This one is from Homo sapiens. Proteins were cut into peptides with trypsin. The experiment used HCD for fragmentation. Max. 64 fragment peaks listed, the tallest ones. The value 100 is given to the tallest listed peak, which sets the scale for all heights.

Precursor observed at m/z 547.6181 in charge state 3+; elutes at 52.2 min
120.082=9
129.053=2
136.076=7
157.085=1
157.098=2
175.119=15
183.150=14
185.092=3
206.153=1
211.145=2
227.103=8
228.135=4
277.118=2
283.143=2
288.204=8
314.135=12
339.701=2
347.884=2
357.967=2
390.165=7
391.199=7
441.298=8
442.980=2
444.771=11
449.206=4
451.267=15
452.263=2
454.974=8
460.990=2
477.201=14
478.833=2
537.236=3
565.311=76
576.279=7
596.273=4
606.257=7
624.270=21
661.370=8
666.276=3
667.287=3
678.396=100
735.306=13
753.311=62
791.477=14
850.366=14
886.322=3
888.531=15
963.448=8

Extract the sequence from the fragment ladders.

The precursor is at m/z 547.6181, its charge is 3+, and its neutral mass is 1639.832 Da.

y fragments, read from the C-terminus, starting with one water and one proton (19.018):
y1 175.119: +156.101 = R
y2 288.204: +113.085 = L/I
y3 451.267: +163.063 = Y
y4 565.311: +114.044 = N
y5 678.396: +113.085 = L/I
y6 791.477: +113.081 = L/I
y7 888.531: +97.054 = P
Going from the last y ion to the whole peptide (MH+): 752.31 = unidentified residues

b series, N-terminal end first, starting from the mass of a proton (1.007):
b2 185.092: +184.085 = a gap, perhaps P + S
b3 314.135: +129.043 = E
b4 477.201: +163.066 = Y
b5 624.270: +147.069 = F
b6 753.311: +129.041 = E
b7 850.366: +97.055 = P
b8 963.448: +113.082 = L/I

Sequence with mass gaps: [gap 184.085]EYFEPLLNYLR. L stands for leucine or isoleucine, which have the same mass.

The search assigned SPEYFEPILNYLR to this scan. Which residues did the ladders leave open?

184.085 = SP (calculated 184.085)
The whole peptide comes to 1639.825 Da, against 1639.832 measured.

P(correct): 99%
Annotation: 175.119 y1 | 288.204 y2 | 451.267 y3 | 565.311 y4 | 678.396 y5 | 339.701 y5++ | 791.477 y6 | 888.531 y7 | 444.771 y7++ | 185.092 b2 | 314.135 b3 | 477.201 b4 | 624.270 b5 | 753.311 b6 | 850.366 b7 | 963.448 b8 | 661.370 y5-NH3 | 606.257 b5-H2O | 735.306 b6-H2O | 157.098 a2 | 449.206 a4 | 596.273 a5 | 183.150 internal-PI-CO | 211.145 internal-PI | 227.103 internal-PE | 228.135 internal-LN | 277.118 internal-FE | 390.165 internal-PEY | 391.199 internal-LNY | 537.236 internal-PEYF | 666.276 internal-PEYFE | 120.082 immonium F | 136.076 immonium Y